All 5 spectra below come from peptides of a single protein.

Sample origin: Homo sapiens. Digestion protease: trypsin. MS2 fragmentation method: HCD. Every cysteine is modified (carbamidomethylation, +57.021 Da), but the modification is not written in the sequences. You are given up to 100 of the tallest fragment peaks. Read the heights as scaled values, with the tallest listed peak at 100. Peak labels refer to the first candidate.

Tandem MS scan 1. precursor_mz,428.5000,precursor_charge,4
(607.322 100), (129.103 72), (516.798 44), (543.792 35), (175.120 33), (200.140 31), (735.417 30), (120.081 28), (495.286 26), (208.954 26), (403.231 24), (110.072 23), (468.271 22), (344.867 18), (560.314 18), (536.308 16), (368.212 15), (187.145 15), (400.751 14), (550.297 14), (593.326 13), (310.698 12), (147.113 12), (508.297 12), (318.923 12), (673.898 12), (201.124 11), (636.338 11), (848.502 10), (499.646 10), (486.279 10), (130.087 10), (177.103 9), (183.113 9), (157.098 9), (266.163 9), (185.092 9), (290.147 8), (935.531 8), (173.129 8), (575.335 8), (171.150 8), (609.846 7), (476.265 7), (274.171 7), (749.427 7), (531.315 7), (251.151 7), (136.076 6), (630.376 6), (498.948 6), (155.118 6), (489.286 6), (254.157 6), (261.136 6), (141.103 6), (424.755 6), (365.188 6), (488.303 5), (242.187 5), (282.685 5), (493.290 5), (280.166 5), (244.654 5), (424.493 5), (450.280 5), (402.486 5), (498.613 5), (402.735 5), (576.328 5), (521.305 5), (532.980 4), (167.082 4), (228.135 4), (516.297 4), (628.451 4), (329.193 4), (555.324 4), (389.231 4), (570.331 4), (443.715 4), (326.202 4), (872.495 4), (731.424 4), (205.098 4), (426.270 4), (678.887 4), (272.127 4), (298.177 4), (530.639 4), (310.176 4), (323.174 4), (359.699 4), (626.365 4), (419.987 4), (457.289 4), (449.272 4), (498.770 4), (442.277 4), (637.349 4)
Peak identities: y(1) +R at 175.12, y(2) +D at 290.15, y(3) +L at 403.23, y(4) +F at 550.30, y(5) +G at 607.32, y(6) +K at 735.42, y(6)(2+) at 368.21, y(7) +L at 848.50, y(7)(2+) at 424.76, y(8) +S at 935.53, y(8)(2+) at 468.27, y(9)(2+) +P at 516.80, y(9)(3+) at 344.87, y(10)(2+) +S at 560.31, y(11)(2+) +V at 609.85, y(12)(2+) +K at 673.90, y(13)(3+) +H at 495.29, y(14)(3+) +L at 532.98, b(2) +NL at 228.14, b(4) +HK at 493.29, y(6)-17(2+) at 359.70, b(4)-17 at 476.27, b(5)-17 at 575.34, a(2) at 200.14, internal SP-28 at 157.10, internal SP-18 at 167.08, internal SL-28 at 173.13, internal GF-28 at 177.10, internal SL-18 at 183.11, internal SP at 185.09, internal SL at 201.12, internal GF at 205.10, internal LK at 242.19, internal LH at 251.15, internal HK at 266.16, internal SPS at 272.13, internal PSL-18 at 280.17, internal PSL at 298.18, internal PSLK at 426.27, immonium H at 110.07, immonium F at 120.08
Plausible peptides:
  NLHKVSPSLKGFLDR (90%)

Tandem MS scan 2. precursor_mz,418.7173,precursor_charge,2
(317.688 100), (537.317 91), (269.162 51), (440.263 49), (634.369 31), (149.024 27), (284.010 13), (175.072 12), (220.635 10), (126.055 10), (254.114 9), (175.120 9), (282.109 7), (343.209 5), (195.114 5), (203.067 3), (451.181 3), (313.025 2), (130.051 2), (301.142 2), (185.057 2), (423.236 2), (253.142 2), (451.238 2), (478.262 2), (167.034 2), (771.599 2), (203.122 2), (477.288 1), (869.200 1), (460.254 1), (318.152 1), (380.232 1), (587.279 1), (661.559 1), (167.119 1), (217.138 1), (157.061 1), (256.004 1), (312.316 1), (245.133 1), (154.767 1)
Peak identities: y(1) +R at 175.12, y(3) +PA at 343.21, y(4) +P at 440.26, y(4)(2+) at 220.64, y(5) +P at 537.32, y(5)(2+) at 269.16, y(6) +P at 634.37, y(6)(2+) at 317.69, b(2) +DS at 203.07, y(4)-17 at 423.24, b(2)-18 at 185.06, b(3)-18 at 282.11, a(2) at 175.07, internal PP-28 at 167.12, internal PP at 195.11, internal PPPPA at 460.25
Plausible peptides:
  DSPPPPAR (99%)

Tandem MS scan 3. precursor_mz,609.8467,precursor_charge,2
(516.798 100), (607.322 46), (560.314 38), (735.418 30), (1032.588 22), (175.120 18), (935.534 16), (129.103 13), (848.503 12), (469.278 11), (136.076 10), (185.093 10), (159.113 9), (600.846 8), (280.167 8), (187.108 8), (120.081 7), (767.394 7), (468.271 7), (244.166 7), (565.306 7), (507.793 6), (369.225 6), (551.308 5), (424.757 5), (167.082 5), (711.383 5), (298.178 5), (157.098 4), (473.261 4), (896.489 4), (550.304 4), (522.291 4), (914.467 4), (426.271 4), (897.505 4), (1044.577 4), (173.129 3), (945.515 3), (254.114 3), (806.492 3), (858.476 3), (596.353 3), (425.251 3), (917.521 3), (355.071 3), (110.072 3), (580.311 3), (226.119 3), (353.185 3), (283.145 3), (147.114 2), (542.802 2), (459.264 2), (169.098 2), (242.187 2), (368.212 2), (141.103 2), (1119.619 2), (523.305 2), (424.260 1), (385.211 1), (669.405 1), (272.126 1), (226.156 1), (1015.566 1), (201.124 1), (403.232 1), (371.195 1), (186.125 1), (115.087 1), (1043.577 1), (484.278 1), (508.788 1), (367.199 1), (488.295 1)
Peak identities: y(1) +R at 175.12, y(3) +LD at 403.23, y(4) +F at 550.30, y(5) +G at 607.32, y(6) +K at 735.42, y(6)(2+) at 368.21, y(7) +L at 848.50, y(7)(2+) at 424.76, y(8) +S at 935.53, y(8)(2+) at 468.27, y(9) +P at 1032.59, y(9)(2+) at 516.80, y(10) +S at 1119.62, y(10)(2+) at 560.31, b(2) +VS at 187.11, b(4) +PS at 371.20, b(5) +L at 484.28, b(10) at 1044.58, y(8)-18 at 917.52, y(8)-18(2+) at 459.26, y(9)-17 at 1015.57, y(9)-18(2+) at 507.79, y(10)-18(2+) at 551.31, b(2)-18 at 169.10, b(4)-18 at 353.19, b(6)-17(2+) at 298.18, a(2) at 159.11, parent-18(2+) at 600.85, internal SP-28 at 157.10, internal SP-18 at 167.08, internal SL-28 at 173.13, internal SP at 185.09, internal KG at 186.13, internal SL at 201.12, internal LK at 242.19, internal SPS-18 at 254.11, internal SPS at 272.13, internal SPSL at 385.21, internal PSLK at 426.27, immonium F at 120.08
Plausible peptides:
  VSPSLKGFLDR (99%)

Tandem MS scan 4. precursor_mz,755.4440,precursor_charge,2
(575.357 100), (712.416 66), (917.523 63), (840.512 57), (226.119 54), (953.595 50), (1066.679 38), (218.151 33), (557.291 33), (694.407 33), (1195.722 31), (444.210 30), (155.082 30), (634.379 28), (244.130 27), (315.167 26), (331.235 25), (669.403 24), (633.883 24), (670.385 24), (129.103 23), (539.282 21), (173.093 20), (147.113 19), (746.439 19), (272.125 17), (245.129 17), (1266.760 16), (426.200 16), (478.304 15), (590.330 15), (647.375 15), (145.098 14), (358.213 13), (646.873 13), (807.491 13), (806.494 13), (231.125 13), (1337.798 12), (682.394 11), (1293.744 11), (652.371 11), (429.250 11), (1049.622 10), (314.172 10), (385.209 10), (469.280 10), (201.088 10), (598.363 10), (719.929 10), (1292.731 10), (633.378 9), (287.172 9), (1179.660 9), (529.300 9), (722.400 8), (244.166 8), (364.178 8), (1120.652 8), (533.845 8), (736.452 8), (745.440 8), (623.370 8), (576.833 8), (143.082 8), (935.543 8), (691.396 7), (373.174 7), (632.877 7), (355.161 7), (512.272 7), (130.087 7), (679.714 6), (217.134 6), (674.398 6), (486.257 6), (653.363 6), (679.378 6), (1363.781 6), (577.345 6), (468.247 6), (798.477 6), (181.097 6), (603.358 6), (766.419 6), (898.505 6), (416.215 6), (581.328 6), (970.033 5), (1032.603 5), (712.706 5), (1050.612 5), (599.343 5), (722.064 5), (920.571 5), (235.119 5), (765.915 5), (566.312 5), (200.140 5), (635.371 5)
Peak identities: y(1) +K at 147.11, y(2) +A at 218.15, y(3) +L at 331.24, y(4) +F at 478.30, y(5) +P at 575.36, y(6) +H at 712.42, y(7) +K at 840.51, y(8) +L at 953.60, y(9) +L at 1066.68, y(9)(2+) at 533.85, y(10) +E at 1195.72, y(10)(2+) at 598.36, y(11) +A at 1266.76, y(11)(2+) at 633.88, y(12) +A at 1337.80, y(12)(2+) at 669.40, y(13)(2+) +T at 719.93, b(2) +AT at 173.09, b(3) +A at 244.13, b(4) +A at 315.17, b(5) +E at 444.21, b(6) +L at 557.29, b(7) +L at 670.39, b(8) +K at 798.48, b(9) +H at 935.54, b(11) +PF at 1179.66, b(11)(2+) at 590.33, b(12) +L at 1292.73, b(12)(2+) at 646.87, b(13) +A at 1363.78, b(13)(2+) at 682.39, y(1)-18 at 129.10, y(1)-17 at 130.09, y(2)-18 at 200.14, b(2)-18 at 155.08, b(3)-18 at 226.12, b(5)-18 at 426.20, b(6)-18 at 539.28, b(7)-18 at 652.37, b(9)-18 at 917.52, b(11)-18(2+) at 581.33, a(2) at 145.10, a(4) at 287.17, a(5) at 416.22, a(6) at 529.30, parent-18(2+) at 746.44, internal AA at 143.08, internal AE at 201.09, internal PF-28 at 217.13, internal HP at 235.12, internal PF at 245.13, internal AAE at 272.13, internal AEL at 314.17, internal PFL at 358.21, internal TAAE at 373.17, internal AAEL at 385.21, internal PFLA at 429.25, y(11)(2+) isotope at 634.38, b(12)(2+) isotope at 647.38, b(12) isotope at 1293.74
Plausible peptides:
  ATAAELLKHPFLAK (99%)

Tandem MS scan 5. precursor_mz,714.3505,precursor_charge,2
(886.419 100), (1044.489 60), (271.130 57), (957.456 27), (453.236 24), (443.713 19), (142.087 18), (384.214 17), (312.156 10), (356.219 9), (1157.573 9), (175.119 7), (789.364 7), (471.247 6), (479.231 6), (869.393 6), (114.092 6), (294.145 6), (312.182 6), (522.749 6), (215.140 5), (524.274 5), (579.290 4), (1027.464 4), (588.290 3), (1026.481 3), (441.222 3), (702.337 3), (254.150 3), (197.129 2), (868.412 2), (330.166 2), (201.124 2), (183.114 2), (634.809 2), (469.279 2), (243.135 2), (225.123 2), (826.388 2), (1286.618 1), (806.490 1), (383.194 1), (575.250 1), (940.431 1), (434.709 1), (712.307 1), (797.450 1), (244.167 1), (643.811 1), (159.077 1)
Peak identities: y(1) +R at 175.12, y(2) +H at 312.18, y(3) +E at 441.22, y(4) +F at 588.29, y(5) +N at 702.34, y(6) +S at 789.36, y(7) +P at 886.42, y(7)(2+) at 443.71, y(8) +A at 957.46, y(8)(2+) at 479.23, y(9) +S at 1044.49, y(9)(2+) at 522.75, y(10) +I at 1157.57, y(10)(2+) at 579.29, y(11) +E at 1286.62, y(11)(2+) at 643.81, b(1) +[Acetyl]-V at 142.09, b(2) +E at 271.13, b(3) +I at 384.21, b(4) +S at 471.25, y(7)-18 at 868.41, y(7)-17 at 869.39, y(7)-18(2+) at 434.71, y(8)-17 at 940.43, y(9)-18 at 1026.48, y(9)-17 at 1027.46, y(11)-18(2+) at 634.81, b(4)-18 at 453.24, b(5)-18 at 524.27, a(1) at 114.09, a(2) at 243.14, a(3) at 356.22, internal SA at 159.08, internal IS-18 at 183.11, internal IS at 201.12, internal EIS-18 at 312.16, internal EIS at 330.17, internal PSNFE at 575.25, internal PSNFEH at 712.31
Plausible peptides:
  [Acetyl]-VEISAPSNFEHR (99%)

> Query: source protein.
Serine/threonine-protein kinase PAK 4 (PAK4, O96013).

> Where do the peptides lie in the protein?
VEISAPSNFEHR (9-20), DSPPPPAR (103-110), NLHKVSPSLKGFLDR (537-551), VSPSLKGFLDR (541-551), ATAAELLKHPFLAK (561-574).

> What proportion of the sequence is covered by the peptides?
The peptides cover 49 of the 591 residues, i.e. 8%.